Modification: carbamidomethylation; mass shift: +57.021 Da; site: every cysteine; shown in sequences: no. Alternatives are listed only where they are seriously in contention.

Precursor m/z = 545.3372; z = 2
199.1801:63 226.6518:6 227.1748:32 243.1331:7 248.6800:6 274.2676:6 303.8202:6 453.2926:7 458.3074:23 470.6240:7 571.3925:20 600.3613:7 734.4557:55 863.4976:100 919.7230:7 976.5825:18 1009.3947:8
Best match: LLEYLAVLR (confidence 99%)
Cleavages seen: 5 of 8 | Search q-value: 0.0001
Fragment ions: [(199.1801, "a2"), (227.1748, "b2"), (243.1331, "int(LE)"), (458.3074, "y4"), (571.3925, "y5"), (734.4557, "y6"), (863.4976, "y7"), (976.5825, "y8")]

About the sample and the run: The sample analysed here came from Thermochaetoides thermophila. Mitochondrial complex I was purified from the thermophilic fungus Chaetomium thermophilum for a cryo-EM structure study. A single proteomic run checks the protein composition of the purified complex. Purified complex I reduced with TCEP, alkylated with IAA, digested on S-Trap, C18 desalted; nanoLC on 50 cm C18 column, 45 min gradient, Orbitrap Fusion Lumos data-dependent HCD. Conditions of this sample: material: purified mitochondrial complex I. Enzyme used for proteolysis: trypsin. Precursors were fragmented using HCD; instrument: Orbitrap Fusion Lumos.